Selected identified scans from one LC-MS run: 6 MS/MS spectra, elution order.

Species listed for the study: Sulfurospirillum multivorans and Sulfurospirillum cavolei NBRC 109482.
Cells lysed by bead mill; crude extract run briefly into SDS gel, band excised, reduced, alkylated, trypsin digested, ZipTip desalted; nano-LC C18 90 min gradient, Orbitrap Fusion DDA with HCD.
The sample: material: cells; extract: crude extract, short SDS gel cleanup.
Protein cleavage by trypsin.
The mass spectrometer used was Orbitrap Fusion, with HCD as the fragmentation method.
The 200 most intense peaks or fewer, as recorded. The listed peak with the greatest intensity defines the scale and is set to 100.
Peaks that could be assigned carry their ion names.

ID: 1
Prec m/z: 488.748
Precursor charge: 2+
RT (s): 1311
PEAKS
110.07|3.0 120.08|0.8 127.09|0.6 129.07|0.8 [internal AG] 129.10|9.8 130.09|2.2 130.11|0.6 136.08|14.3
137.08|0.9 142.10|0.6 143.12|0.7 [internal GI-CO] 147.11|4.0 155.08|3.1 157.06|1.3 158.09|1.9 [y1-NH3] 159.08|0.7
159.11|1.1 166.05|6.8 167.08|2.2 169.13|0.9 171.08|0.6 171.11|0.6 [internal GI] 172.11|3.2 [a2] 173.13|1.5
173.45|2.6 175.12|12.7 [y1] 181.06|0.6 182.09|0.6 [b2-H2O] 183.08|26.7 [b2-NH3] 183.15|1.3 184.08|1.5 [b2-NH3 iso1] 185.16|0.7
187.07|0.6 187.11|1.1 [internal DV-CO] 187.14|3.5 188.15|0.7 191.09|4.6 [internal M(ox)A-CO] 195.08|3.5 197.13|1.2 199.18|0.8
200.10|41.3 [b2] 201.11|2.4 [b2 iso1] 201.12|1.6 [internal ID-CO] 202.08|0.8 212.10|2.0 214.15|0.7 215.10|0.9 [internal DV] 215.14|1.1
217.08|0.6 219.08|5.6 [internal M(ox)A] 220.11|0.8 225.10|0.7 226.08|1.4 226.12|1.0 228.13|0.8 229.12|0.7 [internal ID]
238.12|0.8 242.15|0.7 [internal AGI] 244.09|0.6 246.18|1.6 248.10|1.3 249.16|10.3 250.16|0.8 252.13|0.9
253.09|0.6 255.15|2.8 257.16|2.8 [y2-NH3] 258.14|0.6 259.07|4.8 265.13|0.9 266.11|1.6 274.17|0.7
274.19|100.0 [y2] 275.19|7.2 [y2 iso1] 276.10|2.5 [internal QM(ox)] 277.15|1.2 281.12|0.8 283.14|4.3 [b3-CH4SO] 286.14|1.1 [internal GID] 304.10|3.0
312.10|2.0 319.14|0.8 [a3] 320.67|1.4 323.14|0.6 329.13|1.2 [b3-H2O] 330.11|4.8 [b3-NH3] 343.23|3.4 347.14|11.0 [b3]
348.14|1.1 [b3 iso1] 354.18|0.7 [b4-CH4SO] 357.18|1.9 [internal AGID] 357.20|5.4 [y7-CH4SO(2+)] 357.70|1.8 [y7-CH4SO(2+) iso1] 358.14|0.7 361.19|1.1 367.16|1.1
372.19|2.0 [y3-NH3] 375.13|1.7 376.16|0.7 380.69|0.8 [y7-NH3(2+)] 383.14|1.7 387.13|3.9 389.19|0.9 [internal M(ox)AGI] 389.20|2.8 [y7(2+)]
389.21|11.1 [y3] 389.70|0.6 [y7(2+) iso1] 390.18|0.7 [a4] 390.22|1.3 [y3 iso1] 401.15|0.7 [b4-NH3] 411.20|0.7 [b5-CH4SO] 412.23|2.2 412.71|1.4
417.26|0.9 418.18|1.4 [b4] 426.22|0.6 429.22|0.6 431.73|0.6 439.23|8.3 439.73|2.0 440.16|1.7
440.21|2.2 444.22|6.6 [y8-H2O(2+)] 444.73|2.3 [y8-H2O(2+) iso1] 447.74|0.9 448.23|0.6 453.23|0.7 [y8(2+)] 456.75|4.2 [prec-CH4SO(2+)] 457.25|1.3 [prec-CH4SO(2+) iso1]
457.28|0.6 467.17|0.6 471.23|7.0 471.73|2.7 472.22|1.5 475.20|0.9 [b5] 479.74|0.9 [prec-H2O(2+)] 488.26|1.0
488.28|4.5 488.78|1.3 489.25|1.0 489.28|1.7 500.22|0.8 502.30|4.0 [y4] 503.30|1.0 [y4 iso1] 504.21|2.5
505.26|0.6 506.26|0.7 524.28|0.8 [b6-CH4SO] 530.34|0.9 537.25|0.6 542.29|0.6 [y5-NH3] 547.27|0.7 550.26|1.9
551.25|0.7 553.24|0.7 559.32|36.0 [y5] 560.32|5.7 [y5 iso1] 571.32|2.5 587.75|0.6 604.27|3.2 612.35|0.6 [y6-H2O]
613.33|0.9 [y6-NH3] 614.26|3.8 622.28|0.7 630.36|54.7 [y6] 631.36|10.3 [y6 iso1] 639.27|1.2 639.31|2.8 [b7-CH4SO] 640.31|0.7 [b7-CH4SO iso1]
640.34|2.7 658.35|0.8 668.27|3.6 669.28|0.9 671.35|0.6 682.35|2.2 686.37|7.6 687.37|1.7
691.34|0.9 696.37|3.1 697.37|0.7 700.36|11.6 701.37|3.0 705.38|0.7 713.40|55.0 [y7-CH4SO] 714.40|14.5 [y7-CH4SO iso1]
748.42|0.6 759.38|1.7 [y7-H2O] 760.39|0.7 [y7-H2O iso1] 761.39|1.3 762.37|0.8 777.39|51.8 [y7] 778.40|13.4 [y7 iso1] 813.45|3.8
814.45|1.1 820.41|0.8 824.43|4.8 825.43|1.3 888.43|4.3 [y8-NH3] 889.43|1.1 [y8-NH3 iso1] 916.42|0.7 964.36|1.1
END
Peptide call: AQM(ox)AGIDVR - almost certain
Molecular formula: C39H69N13O14S; Residues the ladder does not order: none

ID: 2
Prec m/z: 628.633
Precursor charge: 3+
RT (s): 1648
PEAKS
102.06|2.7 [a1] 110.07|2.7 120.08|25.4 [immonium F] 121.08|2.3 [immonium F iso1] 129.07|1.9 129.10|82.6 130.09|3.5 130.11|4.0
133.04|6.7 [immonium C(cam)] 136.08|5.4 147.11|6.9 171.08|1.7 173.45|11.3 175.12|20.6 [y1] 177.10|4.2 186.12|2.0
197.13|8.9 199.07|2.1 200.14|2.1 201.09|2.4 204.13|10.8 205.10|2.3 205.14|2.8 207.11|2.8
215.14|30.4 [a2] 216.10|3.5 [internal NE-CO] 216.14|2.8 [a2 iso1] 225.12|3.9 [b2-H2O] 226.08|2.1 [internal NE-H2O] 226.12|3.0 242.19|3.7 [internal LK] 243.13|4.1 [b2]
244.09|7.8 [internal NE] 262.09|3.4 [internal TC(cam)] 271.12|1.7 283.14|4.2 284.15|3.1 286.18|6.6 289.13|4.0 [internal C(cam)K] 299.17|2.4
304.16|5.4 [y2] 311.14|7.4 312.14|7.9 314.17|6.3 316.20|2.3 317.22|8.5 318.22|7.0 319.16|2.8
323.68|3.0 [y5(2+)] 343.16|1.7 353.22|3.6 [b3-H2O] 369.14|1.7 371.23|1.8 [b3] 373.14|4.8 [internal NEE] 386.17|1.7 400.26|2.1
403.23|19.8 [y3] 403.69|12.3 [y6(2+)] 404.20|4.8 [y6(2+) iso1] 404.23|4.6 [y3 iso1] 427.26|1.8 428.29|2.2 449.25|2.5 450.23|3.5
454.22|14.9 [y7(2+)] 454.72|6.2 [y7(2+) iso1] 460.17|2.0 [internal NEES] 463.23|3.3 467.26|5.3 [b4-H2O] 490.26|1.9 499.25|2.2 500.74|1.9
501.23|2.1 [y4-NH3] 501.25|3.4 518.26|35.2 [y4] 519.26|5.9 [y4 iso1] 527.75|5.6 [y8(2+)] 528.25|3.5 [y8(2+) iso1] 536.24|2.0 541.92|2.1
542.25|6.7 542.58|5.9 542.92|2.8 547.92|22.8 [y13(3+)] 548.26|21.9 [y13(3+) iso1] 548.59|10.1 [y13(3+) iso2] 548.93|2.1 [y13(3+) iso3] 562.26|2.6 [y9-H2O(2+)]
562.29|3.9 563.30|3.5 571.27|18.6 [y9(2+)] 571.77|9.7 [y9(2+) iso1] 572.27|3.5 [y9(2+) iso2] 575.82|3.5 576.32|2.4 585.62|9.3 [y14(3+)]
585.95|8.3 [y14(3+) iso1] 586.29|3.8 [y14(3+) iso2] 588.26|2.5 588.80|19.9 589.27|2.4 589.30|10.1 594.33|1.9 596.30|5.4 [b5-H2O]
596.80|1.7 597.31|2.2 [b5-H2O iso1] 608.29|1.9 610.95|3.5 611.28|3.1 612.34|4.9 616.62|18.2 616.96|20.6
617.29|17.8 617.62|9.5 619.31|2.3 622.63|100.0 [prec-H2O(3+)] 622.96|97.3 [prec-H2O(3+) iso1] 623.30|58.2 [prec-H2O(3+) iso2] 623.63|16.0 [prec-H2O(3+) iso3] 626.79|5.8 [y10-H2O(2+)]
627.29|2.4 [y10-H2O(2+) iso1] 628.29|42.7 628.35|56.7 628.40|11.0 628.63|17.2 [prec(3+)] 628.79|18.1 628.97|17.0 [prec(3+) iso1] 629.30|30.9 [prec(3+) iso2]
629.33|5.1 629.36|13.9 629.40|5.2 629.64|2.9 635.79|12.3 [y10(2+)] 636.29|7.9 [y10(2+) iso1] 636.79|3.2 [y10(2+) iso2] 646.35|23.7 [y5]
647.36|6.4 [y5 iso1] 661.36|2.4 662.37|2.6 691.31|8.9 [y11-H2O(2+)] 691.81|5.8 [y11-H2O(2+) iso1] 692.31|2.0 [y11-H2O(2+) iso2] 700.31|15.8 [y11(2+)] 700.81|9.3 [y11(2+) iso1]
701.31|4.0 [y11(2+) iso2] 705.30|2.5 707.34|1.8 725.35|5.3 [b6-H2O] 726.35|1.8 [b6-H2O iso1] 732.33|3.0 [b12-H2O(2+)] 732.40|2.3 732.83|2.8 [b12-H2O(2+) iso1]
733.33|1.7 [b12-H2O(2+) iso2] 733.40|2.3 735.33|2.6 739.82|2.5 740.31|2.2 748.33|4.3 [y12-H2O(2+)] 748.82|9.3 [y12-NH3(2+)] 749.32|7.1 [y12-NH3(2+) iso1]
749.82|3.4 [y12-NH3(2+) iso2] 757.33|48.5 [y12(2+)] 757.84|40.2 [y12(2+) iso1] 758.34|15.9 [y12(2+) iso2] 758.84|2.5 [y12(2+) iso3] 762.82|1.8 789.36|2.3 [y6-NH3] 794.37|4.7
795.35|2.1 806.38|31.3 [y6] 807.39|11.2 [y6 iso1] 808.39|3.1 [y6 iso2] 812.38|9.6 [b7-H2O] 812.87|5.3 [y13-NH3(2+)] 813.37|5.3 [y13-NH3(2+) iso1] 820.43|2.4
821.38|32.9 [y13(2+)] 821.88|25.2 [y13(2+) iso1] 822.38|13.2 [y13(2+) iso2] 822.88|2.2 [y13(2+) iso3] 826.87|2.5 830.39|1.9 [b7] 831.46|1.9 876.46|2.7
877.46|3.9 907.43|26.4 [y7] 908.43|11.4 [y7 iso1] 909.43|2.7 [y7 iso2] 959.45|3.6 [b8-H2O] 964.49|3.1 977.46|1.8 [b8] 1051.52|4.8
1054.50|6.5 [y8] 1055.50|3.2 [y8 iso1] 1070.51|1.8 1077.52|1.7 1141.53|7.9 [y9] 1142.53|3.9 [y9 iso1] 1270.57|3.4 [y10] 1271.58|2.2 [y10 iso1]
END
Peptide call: ELKNEESFTC(cam)KDVER - almost certain
Molecular formula: C78H126N22O30S; Residues the ladder does not order: none

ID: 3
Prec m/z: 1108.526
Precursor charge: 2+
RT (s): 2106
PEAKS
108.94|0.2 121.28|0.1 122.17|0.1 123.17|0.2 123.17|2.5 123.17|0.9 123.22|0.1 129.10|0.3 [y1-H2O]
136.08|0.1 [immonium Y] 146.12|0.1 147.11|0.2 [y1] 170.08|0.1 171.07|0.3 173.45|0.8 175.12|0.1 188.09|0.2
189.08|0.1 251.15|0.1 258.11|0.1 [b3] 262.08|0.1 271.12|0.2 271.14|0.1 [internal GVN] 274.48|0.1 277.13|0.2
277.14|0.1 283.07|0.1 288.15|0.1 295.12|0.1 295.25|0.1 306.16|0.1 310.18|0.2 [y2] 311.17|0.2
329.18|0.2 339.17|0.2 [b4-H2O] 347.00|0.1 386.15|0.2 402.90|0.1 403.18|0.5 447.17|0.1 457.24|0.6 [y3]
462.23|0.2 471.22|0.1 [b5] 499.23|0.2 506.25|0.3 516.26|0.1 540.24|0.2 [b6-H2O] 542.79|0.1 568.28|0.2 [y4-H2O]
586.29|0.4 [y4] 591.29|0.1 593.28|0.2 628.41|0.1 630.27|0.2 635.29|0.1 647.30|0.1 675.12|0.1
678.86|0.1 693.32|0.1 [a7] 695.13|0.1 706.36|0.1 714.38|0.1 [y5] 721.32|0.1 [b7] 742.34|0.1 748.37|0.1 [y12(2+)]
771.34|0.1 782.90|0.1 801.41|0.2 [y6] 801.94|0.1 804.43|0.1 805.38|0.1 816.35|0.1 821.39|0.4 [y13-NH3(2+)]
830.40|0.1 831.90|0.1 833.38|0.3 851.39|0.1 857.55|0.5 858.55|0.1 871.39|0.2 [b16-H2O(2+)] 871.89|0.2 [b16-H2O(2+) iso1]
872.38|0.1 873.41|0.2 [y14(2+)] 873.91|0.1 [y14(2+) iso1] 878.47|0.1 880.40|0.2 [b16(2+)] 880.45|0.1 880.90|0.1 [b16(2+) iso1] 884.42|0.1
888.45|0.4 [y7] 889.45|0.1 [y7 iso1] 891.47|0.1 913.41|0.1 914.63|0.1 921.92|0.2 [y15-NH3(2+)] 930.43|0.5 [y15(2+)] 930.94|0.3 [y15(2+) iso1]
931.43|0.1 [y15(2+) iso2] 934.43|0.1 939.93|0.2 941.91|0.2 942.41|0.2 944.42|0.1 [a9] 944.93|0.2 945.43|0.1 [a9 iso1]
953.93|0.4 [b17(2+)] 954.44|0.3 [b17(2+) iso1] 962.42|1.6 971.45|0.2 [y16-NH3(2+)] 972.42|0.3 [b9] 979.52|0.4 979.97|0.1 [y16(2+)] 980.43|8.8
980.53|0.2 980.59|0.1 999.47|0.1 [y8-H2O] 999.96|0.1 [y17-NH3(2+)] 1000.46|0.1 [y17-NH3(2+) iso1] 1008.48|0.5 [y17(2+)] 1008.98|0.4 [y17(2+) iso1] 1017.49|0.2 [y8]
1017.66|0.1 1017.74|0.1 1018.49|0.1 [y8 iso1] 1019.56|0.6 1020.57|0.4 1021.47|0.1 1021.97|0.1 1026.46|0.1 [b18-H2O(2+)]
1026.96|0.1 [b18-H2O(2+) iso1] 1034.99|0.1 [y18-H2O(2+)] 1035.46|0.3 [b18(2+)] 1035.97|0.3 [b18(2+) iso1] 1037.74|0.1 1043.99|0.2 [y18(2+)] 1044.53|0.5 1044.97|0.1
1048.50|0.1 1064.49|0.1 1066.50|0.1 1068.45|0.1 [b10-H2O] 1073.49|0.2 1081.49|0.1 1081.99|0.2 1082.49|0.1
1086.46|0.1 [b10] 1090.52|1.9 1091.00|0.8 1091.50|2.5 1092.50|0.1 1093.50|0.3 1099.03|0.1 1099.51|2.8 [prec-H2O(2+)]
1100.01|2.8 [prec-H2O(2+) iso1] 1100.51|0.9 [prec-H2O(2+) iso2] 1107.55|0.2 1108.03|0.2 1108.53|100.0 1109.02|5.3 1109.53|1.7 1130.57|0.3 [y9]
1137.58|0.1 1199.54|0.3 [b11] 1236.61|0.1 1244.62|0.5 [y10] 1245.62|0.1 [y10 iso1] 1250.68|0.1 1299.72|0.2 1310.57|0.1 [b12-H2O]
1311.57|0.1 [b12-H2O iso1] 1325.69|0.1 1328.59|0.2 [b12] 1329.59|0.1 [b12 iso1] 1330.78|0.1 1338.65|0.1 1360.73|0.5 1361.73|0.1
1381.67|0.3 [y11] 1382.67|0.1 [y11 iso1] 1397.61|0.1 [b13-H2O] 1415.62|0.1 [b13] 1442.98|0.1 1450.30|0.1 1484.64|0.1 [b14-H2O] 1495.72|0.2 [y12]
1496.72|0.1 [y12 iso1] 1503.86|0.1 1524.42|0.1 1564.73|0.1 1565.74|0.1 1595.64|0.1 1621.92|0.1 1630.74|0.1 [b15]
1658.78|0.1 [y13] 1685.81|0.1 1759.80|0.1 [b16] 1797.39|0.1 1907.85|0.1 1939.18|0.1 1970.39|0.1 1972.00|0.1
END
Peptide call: EAGVNSYNHNLESSKEFYK - highly likely
Molecular formula: C97H142N26O34; Residues the ladder does not order: none

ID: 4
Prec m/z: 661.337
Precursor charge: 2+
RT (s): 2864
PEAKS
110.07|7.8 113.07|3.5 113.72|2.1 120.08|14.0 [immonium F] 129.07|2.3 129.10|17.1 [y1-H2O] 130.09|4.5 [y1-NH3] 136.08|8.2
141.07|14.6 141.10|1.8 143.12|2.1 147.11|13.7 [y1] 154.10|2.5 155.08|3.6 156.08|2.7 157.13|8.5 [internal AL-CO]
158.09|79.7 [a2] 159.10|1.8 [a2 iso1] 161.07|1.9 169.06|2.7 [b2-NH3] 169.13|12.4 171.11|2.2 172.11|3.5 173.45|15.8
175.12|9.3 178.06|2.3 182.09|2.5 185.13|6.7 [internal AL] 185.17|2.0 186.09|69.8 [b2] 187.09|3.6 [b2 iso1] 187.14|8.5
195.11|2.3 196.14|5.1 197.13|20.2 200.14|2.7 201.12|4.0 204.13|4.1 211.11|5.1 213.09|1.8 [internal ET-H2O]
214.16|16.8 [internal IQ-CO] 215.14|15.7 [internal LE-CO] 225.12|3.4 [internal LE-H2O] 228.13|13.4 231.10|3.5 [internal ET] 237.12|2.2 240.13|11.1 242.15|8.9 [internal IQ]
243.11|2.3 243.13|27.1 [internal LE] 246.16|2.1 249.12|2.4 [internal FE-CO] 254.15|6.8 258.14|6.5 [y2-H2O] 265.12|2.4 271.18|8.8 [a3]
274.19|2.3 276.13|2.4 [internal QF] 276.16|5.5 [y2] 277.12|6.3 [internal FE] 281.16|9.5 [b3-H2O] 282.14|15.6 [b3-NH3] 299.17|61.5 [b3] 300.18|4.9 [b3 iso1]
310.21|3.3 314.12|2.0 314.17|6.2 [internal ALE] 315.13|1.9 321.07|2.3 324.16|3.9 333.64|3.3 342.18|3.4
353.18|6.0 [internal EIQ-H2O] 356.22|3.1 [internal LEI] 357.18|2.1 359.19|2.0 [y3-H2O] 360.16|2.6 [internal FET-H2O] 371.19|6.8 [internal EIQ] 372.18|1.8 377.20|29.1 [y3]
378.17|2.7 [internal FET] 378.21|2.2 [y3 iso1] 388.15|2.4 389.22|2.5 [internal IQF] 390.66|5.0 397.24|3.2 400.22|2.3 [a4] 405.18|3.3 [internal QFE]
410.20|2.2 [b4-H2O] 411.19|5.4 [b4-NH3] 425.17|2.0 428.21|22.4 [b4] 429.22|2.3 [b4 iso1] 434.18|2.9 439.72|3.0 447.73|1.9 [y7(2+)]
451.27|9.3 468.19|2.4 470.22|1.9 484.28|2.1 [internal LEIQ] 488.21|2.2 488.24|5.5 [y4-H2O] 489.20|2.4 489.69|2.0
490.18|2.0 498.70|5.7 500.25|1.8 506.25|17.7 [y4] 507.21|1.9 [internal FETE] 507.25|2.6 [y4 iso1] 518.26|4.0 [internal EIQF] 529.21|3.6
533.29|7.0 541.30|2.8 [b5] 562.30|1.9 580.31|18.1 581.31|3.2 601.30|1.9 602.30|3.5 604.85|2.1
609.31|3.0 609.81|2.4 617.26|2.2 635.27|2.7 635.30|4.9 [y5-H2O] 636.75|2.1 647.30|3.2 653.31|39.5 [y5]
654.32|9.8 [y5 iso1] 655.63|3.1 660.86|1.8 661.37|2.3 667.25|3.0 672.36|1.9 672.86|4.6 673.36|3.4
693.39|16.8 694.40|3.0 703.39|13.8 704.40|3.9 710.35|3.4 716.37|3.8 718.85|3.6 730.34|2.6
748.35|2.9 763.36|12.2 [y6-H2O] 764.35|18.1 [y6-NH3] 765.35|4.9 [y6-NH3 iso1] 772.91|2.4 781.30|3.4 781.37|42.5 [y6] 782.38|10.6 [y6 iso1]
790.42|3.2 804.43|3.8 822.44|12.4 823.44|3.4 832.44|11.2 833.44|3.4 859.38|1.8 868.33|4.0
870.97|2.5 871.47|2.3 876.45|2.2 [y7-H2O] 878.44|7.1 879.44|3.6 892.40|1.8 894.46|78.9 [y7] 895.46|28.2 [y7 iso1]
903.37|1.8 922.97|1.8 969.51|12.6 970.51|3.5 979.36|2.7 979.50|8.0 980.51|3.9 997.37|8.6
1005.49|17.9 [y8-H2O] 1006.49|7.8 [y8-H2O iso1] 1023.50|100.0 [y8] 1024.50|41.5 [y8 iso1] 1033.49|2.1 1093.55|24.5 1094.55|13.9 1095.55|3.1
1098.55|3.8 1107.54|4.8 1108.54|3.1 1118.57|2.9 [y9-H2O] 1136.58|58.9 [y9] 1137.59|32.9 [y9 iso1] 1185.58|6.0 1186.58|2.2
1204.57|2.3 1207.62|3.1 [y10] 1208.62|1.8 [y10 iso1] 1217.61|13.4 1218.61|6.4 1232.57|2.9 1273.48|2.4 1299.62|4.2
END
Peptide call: NALEIQFETEK - almost certain
Molecular formula: C58H92N14O21; Residues the ladder does not order: none
Probable second peptide in the scan: VAGETNTDDLSPASEAFTR/3 at m/z 660.98, with b2 = 171.11; y1 = 175.12; b3 = 228.13; b4 = 357.18; y6 = 710.35; y8 = 878.44; b9 = 903.37

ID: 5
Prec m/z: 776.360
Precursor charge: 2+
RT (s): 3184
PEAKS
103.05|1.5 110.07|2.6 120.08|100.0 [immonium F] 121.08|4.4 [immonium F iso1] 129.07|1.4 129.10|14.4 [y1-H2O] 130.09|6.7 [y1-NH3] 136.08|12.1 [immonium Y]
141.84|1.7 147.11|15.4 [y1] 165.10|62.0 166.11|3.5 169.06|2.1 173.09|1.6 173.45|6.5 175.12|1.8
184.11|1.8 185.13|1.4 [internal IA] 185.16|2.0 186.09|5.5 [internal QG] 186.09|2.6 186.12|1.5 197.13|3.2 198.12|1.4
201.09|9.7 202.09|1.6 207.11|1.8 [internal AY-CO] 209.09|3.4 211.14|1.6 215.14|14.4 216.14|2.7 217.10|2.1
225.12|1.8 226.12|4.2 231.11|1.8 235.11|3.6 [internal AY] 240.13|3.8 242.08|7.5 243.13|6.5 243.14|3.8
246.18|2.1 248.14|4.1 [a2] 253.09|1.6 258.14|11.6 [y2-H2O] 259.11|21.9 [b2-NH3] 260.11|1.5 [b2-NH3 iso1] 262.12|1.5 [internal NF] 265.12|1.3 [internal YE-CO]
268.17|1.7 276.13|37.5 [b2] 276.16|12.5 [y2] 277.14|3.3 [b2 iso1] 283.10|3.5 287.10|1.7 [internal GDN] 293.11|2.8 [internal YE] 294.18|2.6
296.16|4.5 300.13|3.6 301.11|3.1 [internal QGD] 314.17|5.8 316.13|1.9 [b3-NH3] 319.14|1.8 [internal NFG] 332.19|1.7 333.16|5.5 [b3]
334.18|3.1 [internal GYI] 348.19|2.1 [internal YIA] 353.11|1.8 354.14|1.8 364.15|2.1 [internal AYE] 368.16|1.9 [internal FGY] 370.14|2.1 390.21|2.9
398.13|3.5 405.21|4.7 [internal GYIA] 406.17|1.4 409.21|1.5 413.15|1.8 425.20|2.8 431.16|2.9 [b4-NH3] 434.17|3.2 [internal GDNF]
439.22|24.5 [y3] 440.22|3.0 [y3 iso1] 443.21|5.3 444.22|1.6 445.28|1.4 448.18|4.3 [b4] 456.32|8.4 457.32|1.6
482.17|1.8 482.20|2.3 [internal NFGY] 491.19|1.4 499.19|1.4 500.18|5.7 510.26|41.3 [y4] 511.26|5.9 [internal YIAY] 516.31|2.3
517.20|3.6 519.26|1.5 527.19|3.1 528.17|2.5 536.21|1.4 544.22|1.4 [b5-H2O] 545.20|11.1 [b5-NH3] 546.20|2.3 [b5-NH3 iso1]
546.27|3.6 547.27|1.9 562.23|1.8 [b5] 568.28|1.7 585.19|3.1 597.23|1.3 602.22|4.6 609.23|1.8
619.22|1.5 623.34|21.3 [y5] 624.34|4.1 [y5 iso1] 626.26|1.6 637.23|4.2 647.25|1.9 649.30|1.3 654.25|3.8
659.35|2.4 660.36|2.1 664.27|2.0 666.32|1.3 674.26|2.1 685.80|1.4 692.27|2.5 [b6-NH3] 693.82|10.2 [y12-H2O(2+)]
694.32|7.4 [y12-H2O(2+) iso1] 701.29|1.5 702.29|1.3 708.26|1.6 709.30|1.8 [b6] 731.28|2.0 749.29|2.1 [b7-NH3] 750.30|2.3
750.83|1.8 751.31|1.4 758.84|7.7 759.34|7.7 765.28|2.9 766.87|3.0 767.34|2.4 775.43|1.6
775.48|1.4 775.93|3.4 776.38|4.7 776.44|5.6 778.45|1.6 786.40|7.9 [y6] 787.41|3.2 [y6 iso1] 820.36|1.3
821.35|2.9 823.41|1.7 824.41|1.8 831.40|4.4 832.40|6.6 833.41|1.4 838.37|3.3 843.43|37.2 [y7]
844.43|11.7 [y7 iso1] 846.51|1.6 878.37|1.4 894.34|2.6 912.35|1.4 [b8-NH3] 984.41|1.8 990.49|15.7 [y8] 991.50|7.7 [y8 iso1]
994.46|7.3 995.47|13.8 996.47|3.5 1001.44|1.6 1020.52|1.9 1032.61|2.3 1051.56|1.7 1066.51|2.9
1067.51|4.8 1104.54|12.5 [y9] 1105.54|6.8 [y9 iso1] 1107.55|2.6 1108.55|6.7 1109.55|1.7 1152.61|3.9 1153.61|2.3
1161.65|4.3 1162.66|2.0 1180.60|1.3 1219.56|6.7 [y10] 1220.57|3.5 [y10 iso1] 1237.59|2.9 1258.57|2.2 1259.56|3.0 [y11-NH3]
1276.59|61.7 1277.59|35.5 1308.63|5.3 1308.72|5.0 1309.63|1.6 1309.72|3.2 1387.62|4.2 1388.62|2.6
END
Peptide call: FQGDNFGYIAYEK - almost certain
Molecular formula: C73H98N16O22; Residues the ladder does not order: F1-Q2
Probable second peptide in the scan: EIAEIYGDIHDFK/2 at m/z 775.38, with b2 = 243.13; y2 = 294.18; b3 = 314.17; y3 = 409.21; b4 = 443.21; y4 = 546.27; y5 = 659.35; b7 = 776.38; y7 = 831.40; y8 = 994.46; y9 = 1107.55

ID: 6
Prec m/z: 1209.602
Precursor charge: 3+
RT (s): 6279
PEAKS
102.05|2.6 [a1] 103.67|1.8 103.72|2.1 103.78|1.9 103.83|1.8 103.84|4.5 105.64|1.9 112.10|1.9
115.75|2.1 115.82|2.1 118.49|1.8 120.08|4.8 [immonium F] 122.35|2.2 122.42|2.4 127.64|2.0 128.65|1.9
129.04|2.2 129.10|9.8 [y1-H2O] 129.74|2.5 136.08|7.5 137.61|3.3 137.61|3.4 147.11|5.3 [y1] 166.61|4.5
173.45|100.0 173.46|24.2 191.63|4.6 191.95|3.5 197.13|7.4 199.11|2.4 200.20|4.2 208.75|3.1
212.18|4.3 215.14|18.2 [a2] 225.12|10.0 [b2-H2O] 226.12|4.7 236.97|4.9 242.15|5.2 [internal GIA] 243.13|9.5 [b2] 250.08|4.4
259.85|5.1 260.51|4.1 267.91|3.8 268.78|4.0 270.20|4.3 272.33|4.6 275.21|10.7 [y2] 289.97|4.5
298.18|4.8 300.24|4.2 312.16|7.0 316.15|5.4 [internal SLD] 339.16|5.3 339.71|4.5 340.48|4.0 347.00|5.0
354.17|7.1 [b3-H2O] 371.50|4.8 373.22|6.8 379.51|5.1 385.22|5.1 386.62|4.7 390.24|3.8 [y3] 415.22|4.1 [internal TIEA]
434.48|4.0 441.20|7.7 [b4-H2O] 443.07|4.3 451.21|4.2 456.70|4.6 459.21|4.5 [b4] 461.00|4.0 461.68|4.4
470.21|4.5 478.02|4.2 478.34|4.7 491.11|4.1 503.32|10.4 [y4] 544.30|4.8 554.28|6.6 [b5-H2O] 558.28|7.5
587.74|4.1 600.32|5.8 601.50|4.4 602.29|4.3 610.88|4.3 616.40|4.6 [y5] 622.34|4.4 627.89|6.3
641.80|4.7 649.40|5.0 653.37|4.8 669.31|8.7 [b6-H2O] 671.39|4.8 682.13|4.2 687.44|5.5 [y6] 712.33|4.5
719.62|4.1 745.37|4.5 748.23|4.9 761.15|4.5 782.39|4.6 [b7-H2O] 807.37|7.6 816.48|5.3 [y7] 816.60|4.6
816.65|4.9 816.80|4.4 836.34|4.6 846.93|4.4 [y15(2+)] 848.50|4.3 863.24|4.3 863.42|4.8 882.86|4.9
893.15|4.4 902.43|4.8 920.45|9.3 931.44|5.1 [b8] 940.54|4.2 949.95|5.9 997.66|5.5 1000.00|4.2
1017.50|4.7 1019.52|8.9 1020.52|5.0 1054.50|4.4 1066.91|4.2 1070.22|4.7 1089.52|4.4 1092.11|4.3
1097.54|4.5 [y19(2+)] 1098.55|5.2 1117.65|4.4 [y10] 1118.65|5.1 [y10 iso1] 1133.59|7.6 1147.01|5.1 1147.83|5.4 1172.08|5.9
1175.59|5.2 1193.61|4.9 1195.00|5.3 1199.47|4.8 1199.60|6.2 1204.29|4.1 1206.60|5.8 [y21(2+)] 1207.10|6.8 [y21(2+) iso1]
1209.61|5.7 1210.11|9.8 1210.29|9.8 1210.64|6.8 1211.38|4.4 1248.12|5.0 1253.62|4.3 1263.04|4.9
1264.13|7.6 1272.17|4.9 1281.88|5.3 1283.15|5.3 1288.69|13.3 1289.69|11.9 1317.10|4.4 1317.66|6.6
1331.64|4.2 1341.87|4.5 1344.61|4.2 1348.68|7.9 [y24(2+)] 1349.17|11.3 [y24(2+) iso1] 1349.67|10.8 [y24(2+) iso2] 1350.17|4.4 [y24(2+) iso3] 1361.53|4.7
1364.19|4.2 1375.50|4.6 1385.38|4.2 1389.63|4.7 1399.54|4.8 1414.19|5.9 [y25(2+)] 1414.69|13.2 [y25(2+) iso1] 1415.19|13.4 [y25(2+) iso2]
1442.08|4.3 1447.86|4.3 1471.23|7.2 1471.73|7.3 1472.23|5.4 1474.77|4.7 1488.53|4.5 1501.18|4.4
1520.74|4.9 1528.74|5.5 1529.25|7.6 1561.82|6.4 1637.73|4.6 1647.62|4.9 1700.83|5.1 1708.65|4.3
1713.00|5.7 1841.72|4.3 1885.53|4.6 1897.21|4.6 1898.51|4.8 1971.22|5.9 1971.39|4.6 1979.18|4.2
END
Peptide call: ELESLDLMNGIAFC(cam)DLINM(ox)QADSTIEALLDKK - highly likely
Molecular formula: C155H256N38O55S3; Residues the ladder does not order: E1-L2, E3-S4, L5-L7, N9-I11, A12-F13, C14-I17, N18-D22, S23-I25